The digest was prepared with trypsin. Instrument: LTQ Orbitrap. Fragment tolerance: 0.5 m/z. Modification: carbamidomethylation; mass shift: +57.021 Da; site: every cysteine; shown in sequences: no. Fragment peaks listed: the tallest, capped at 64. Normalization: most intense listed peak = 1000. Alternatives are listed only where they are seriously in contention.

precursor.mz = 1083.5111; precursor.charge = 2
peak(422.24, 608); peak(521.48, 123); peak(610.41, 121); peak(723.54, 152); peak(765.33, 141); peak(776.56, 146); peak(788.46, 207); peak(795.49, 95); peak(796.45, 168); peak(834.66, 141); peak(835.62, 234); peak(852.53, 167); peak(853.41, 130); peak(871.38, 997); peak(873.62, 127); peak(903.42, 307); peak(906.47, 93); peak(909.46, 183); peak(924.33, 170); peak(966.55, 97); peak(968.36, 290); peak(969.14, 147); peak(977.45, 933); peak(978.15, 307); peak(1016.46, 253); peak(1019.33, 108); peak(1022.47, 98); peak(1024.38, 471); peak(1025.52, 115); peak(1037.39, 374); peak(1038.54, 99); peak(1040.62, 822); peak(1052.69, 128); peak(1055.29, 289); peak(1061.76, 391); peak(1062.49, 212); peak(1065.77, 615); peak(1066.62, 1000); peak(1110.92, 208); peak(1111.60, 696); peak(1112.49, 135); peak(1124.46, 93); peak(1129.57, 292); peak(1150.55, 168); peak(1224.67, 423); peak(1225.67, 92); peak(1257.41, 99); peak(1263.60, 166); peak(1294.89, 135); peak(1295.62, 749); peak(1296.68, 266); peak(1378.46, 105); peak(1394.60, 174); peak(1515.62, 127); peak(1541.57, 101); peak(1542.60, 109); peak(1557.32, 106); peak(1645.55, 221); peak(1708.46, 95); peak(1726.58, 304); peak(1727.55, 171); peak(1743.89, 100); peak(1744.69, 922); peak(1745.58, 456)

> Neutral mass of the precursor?
First m/z − 1.00728, then × 2: 2165.008 Da.

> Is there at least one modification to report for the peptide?
Yep: a heavy SILAC label on K20.

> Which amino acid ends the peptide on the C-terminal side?
The residue is lysine (K).

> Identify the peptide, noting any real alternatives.
1. MSSFGDFVALSDICDVPTAK[+6.0201] (very high, 99%)

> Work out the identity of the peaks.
{"422.24": "y4", "521.48": "y5", "796.45": "y7", "909.46": "y8", "1024.38": "y9", "1111.60": "y10", "1224.67": "y11", "1295.62": "y12", "1394.60": "y13", "1541.57": "y14", "871.38": "b8", "1055.29": "b10", "1257.41": "b12", "1645.55": "b15", "1744.69": "b16", "924.33": "b9-H2O", "1037.39": "b10-H2O", "1124.46": "b11-H2O", "1025.52": "y9 iso1", "1038.54": "b10-H2O iso1", "1112.49": "y10 iso1", "1225.67": "y11 iso1", "1296.68": "y12 iso1", "1542.60": "y14 iso1", "1745.58": "b16 iso1"}

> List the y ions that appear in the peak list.
y4, y5, y7, y8, y9, y10, y11, y12, y13 and y14.

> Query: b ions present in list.
b8, b10, b12, b15 and b16.

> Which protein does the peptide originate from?
Bifunctional purine biosynthesis protein ATIC (Atic, Q9CWJ9), residues 312 to 331.

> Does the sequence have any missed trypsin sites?
None.